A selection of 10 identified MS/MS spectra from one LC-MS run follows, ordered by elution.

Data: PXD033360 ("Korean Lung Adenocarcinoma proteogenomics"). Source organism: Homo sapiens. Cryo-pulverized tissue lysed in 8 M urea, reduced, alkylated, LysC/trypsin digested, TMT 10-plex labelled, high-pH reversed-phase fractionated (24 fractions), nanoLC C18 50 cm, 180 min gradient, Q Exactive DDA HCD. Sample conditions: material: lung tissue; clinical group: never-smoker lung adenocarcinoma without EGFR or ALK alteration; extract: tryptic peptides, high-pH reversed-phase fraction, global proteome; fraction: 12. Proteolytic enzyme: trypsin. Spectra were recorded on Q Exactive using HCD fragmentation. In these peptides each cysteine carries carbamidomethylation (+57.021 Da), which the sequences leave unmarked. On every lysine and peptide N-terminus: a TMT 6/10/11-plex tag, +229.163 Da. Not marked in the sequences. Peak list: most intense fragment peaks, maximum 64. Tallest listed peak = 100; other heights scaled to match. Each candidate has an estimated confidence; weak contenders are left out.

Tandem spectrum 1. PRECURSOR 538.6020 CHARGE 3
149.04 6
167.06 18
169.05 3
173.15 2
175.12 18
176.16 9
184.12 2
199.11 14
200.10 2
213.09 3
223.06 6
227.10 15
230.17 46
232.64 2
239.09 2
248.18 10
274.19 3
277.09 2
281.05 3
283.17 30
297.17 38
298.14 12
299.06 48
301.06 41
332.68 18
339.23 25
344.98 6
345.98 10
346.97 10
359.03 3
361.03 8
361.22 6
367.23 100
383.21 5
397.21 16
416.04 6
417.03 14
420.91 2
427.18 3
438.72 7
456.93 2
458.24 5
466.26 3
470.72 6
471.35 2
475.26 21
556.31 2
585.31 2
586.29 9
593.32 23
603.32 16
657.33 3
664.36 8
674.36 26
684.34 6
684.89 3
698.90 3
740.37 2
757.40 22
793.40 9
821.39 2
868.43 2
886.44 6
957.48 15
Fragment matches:
y1 +R	175.12
y2 +V	274.19
y3 +S	361.22
y4 +N	475.26
y5 +Q	603.32
y6 +A	674.36
y7 +M[Oxidation]	821.39
b1 +H	367.23
b1^2	184.12
b2^2 +P	232.64
b3 +E	593.32
b3^2	297.17
b4 +A	664.36
b4^2	332.68
b5 +E	793.40
b5^2	397.21
b6^2 +M[Oxidation]	470.72
y4-17	458.24
y5-18	585.31
y5-17	586.29
y6-17	657.33
y7-64	757.40
y8-64	886.44
y9-64	957.48
a1	339.23
PE-28 internal	199.11
AQ internal	200.10
PE internal	227.10
EM[Oxidation] internal	277.09
PEA internal	298.14
PEAE internal	427.18
cleaved tag	230.17
Sequence: HPEAEM[Oxidation]AQNSVR
Match probability: 99%
PTMs: oxidation on M6 | Molecular formula: C63[13C]4H109N20[15N]O23S | Intensity explained: 64% | Organism: Homo sapiens

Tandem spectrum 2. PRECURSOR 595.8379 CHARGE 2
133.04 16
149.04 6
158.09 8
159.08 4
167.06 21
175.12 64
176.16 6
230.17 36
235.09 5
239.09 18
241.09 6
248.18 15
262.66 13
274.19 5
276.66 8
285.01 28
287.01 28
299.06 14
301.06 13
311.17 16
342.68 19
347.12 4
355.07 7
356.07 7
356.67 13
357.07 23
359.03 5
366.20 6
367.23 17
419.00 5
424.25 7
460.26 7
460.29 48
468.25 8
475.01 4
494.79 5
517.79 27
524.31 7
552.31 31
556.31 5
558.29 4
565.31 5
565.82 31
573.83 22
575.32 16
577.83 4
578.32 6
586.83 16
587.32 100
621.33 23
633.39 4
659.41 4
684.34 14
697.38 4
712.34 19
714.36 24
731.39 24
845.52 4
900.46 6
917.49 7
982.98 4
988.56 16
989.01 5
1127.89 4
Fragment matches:
y1 +R	175.12
y2 +V	274.19
y4 +VS	460.29
y5 +D	575.32
b2 +TE	460.26
b4 +RD	731.39
b4^2	366.20
b6 +VS	917.49
y1-17	158.09
y5-17	558.29
b4-17	714.36
b6-17	900.46
parent-18^2	586.83
parent-17^2	587.32
cleaved tag	230.17
Sequence: TERDVSVR
Match probability: 95%
PTMs: only the fixed ones | Molecular formula: C46[13C]4H88N15[15N]O17 | Intensity explained: 39%

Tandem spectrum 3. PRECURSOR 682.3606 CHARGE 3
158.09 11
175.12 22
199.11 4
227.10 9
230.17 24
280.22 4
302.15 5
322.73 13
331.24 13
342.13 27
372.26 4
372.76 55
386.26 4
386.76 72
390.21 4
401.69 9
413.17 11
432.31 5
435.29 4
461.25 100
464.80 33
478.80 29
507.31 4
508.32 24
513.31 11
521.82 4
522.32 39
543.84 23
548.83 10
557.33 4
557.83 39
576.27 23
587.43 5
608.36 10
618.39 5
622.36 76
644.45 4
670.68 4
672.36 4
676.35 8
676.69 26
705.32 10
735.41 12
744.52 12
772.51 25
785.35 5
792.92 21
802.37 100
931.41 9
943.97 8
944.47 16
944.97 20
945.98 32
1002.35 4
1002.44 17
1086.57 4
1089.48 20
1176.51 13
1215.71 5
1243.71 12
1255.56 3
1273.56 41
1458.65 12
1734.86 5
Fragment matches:
y1 +R	175.12
y4 +AGS	390.21
y5 +A	461.25
y6 +D	576.27
y7 +E	705.32
y8 +P	802.37
y8^2	401.69
y9 +E	931.41
y10 +A	1002.44
y11 +S	1089.48
y12 +S	1176.51
y13 +P	1273.56
y15 +GQ	1458.65
b1 +K	587.43
b2 +G	644.45
b2^2	322.73
b3 +Q	772.51
b3^2	386.76
b4^2 +P	435.29
b5^2 +S	478.80
b6^2 +S	522.32
b7^2 +A	557.83
b8 +E	1243.71
b8^2	622.36
b10^2 +PE	735.41
b11^2 +D	792.92
y1-17	158.09
y3-17	302.15
y8-17	785.35
y13-18	1255.56
b6-18^2	513.31
b7-18^2	548.83
a3	744.52
a8	1215.71
parent-18^3	676.35
parent-17^3	676.69
EP-28 internal	199.11
EP internal	227.10
PED internal	342.13
PEDA internal	413.17
cleaved tag	230.17
Sequence: KGQPSSAEPEDAAGSR
Match probability: 99%
PTMs: only the fixed ones | Molecular formula: C79[13C]8H143N23[15N]2O31 | Intensity explained: 76% | Organism: Homo sapiens

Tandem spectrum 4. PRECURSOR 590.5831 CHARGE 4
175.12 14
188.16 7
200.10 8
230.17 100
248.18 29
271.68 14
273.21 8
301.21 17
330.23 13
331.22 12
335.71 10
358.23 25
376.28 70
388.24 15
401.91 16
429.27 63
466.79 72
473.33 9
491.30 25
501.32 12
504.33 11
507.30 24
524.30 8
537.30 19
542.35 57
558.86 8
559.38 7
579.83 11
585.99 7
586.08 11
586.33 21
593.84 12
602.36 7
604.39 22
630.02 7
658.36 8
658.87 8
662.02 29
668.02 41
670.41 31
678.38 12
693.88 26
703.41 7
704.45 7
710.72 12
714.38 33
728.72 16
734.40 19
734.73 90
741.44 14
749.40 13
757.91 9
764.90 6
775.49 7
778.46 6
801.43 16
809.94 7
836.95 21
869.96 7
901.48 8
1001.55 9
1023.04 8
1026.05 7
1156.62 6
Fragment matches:
y1 +K	376.28
y2 +D	491.30
y3 +L	604.39
y6^2 +TAR	466.79
y7^2 +D	524.30
y8^2 +R	602.36
y8^3	401.91
y12^2	809.94
y16^2	1001.55
b1 +Q	358.23
b2 +A	429.27
b3 +L	542.35
b4 +Q	670.41
b5 +A	741.44
b9	1156.62
b11^2 +RD	714.38
b12^2 +T	764.90
b14^3 +AR	585.99
b16^3 +LD	662.02
y8-17^2	593.84
y9-17^2	658.36
y10-17^2	693.88
y11-17^2	757.91
y12-17^2	801.43
y13-17^2	836.95
b14-17^2	869.96
a1	330.23
parent-18^4	586.08
parent-17^4	586.33
QA internal	200.10
cleaved tag	230.17
y9-17^2+i	658.87
Sequence: QALQASQAERDTARLDK
Match probability: 99%
PTMs: only the fixed ones | Molecular formula: C93[13C]8H173N29[15N]2O33 | Intensity explained: 61% | Organism: Homo sapiens

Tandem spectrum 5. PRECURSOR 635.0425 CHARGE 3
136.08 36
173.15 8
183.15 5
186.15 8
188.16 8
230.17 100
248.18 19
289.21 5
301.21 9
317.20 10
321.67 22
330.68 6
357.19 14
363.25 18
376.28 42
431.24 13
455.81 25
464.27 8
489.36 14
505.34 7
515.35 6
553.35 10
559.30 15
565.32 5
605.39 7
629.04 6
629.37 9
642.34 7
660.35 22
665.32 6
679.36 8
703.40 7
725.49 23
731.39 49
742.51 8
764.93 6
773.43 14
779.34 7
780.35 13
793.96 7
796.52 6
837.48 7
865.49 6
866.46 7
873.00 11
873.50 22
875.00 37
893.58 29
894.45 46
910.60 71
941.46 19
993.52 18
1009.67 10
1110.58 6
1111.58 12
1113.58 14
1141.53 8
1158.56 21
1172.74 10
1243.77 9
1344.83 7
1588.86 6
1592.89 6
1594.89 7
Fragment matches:
y1 +K	376.28
y4 +PLR	742.51
y6 +PA	910.60
y6^2	455.81
y7 +V	1009.67
y7^2	505.34
y8 +Y	1172.74
y9 +A	1243.77
y10 +T	1344.83
y12^2 +NQ	793.96
b1 +S	317.20
b2 +N	431.24
b3 +Q	559.30
b4 +T	660.35
b5 +A	731.39
b6 +Y	894.45
b7 +V	993.52
y2-17	515.35
y4-17	725.49
y4-17^2	363.25
y5-17	796.52
y6-17	893.58
b4-18	642.34
a1	289.21
a5	703.40
a6	866.46
parent-18^3	629.04
parent-17^3	629.37
immonium Y	136.08
cleaved tag	230.17
Sequence: SNQTAYVPAPLRK
Match probability: 98%
PTMs: only the fixed ones | Molecular formula: C80[13C]8H145N21[15N]2O23 | Intensity explained: 62% | Organism: Homo sapiens

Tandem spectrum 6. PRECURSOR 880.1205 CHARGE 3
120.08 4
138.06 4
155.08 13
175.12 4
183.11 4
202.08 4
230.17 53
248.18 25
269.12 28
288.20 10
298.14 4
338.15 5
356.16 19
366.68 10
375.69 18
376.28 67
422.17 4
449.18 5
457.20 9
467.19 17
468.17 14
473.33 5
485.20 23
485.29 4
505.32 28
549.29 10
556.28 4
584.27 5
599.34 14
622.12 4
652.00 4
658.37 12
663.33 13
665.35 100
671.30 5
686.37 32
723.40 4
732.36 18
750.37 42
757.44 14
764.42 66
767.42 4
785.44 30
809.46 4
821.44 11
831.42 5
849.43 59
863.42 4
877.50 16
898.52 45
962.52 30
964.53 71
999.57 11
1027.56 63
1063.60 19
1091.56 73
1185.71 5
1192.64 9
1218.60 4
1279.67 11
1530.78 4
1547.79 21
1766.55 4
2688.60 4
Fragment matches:
y1 +K	376.28
y2 +E	505.32
y3 +C	665.35
y4 +V	764.42
y5 +L	877.50
y6 +S	964.53
y7 +V	1063.60
y8 +E	1192.64
y9 +S	1279.67
y12 +PGN	1547.79
b3 +M[Oxidation]TA	549.29
b4 +N	663.33
b5 +S	750.37
b6 +V	849.43
b7 +L	962.52
b8 +E	1091.56
b3-64	485.29
b4-64	599.34
b5-64	686.37
b5-18	732.36
b6-64	785.44
b6-18	831.42
b7-64	898.52
b8-64	1027.56
a6	821.44
PG internal	155.08
NS internal	202.08
PGN internal	269.12
PGNS internal	356.16
PGNSE internal	485.20
PGNSEV internal	584.27
cleaved tag	230.17
Sequence: M[Oxidation]TANSVLEPGNSEVSLVCEK
Match probability: 99%
PTMs: oxidation on M1 | Molecular formula: C105[13C]8H190N26[15N]2O39S2 | Intensity explained: 81% | Organism: Homo sapiens

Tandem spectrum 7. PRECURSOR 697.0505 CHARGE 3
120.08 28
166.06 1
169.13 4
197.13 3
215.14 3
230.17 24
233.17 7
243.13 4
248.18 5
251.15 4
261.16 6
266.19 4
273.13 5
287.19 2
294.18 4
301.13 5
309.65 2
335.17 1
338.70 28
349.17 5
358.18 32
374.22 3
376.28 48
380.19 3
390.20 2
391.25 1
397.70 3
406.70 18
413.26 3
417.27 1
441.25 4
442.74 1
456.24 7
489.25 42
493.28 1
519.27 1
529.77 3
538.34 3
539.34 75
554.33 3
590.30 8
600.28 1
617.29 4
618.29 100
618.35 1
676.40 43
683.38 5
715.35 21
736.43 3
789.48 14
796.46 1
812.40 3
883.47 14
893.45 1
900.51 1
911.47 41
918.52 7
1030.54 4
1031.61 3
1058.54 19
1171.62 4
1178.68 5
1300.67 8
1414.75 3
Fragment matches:
y1 +K	376.28
y2 +Y	539.34
y3 +H	676.40
y3^2	338.70
y4 +I	789.48
y5 +E	918.52
y6 +L	1031.61
y7 +F	1178.68
y10^2 +PPV	736.43
b1 +G	287.19
b2 +S	374.22
b3 +D	489.25
b4 +E	618.29
b5 +P	715.35
b6 +P	812.40
b7 +V	911.47
b8 +F	1058.54
b9 +L	1171.62
b10 +E	1300.67
y5-18	900.51
b4-18	600.28
b7-18	893.45
a4	590.30
a7	883.47
a8	1030.54
PV-28 internal	169.13
PV internal	197.13
LE-28 internal	215.14
FL-28 internal	233.17
LE internal	243.13
IH internal	251.15
FL internal	261.16
HY-28 internal	273.13
PPV internal	294.18
HY internal	301.13
EIH internal	380.19
FLE internal	390.20
PPVF internal	441.25
LEIH internal	493.28
PPVFL internal	554.33
PPVFLE internal	683.38
immonium F	120.08
cleaved tag	230.17
Sequence: GSDEPPVFLEIHYK
Match probability: 99%
PTMs: only the fixed ones | Molecular formula: C92[13C]8H151N19[15N]2O27 | Intensity explained: 86% | Organism: Homo sapiens

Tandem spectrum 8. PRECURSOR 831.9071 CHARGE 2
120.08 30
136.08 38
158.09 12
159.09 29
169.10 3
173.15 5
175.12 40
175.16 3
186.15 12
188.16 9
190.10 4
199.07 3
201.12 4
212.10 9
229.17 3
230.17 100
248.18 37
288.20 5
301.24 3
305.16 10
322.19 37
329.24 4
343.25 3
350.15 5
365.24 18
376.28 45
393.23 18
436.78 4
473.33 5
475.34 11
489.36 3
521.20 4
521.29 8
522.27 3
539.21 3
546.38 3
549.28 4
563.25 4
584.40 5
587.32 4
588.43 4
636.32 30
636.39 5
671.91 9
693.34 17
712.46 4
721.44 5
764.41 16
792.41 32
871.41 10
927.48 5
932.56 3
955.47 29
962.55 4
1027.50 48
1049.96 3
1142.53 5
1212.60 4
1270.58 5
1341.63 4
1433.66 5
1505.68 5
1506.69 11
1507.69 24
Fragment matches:
y1 +R	175.12
y2 +F	322.19
y4 +AE	522.27
y6 +YW	871.41
y8 +GV	1027.50
y9 +D	1142.53
y10 +Q	1270.58
b1 +Y	393.23
b2 +Q	521.29
b3 +D	636.32
b4 +G	693.34
b5 +V	792.41
b6 +Y	955.47
b8 +WA	1212.60
b9 +E	1341.63
y1-17	158.09
y2-17	305.16
y9-17^2	563.25
a1	365.24
a5	764.41
a6	927.48
YW internal	350.15
immonium F	120.08
immonium Y	136.08
immonium W	159.09
cleaved tag	230.17
Sequence: YQDGVYWAEFR
Match probability: 99%
PTMs: only the fixed ones | Molecular formula: C76[13C]4H108N17[15N]O21 | Intensity explained: 66%

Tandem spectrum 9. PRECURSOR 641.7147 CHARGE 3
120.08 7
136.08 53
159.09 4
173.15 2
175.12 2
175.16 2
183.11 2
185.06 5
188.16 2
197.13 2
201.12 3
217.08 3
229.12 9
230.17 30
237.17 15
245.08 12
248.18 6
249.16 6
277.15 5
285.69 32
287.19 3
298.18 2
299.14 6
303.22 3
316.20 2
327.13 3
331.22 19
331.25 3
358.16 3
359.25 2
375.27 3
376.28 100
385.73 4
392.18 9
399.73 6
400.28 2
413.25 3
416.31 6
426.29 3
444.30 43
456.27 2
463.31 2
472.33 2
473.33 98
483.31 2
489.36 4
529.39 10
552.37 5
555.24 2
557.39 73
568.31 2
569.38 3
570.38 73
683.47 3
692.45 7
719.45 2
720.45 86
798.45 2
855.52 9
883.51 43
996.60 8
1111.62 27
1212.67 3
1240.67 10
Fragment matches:
y1 +K	376.28
y2 +P	473.33
y2^2	237.17
y3 +P	570.38
y3^2	285.69
y4 +I	683.47
b1 +T	331.22
b2 +L	444.30
b3 +I	557.39
b4 +Y	720.45
b5 +Y	883.51
b6 +L	996.60
b7 +D	1111.62
b8 +E	1240.67
y1-17	359.25
y3-18	552.37
b2-18	426.29
a1	303.22
a2	416.31
a3	529.39
a4	692.45
a5	855.52
a8	1212.67
LD-28 internal	201.12
DE-28 internal	217.08
LD internal	229.12
DE internal	245.08
IY-28 internal	249.16
IY internal	277.15
YY-28 internal	299.14
YY internal	327.13
LDE internal	358.16
YLD internal	392.18
YYLD internal	555.24
immonium Y	136.08
cleaved tag	230.17
Sequence: TLIYYLDEIPPK
Match probability: 99%
PTMs: only the fixed ones | Molecular formula: C87[13C]8H149N15[15N]2O24 | Intensity explained: 91% | Organism: Homo sapiens

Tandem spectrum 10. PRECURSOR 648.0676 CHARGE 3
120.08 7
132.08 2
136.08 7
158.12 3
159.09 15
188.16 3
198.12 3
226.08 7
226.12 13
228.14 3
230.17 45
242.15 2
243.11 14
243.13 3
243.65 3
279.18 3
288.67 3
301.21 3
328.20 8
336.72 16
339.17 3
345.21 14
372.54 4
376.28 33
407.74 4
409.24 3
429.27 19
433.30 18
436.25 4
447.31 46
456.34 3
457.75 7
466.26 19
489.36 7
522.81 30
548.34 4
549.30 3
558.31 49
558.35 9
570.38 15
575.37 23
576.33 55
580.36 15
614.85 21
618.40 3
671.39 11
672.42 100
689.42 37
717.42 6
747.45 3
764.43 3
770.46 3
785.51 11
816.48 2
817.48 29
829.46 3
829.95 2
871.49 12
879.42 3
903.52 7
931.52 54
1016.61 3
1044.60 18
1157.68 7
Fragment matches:
y1 +K	376.28
y2 +A	447.31
y3 +Q	575.37
y4 +P	672.42
y4^2	336.72
y5 +L	785.51
b1 +A	301.21
b2 +Q	429.27
b3 +F	576.33
b4 +L	689.42
b5 +Q	817.48
b6 +N	931.52
b7 +L	1044.60
b8 +L	1157.68
y3-17	558.35
y4-17^2	328.20
a3	548.34
a6	903.52
a7	1016.61
PQ-28 internal	198.12
PQ internal	226.12
NL internal	228.14
LQ internal	242.15
QN internal	243.11
immonium F	120.08
cleaved tag	230.17
Sequence: AQFLQNLLLPQAK
Match probability: 99%
PTMs: only the fixed ones | Molecular formula: C85[13C]8H154N20[15N]2O22 | Intensity explained: 64% | Organism: Homo sapiens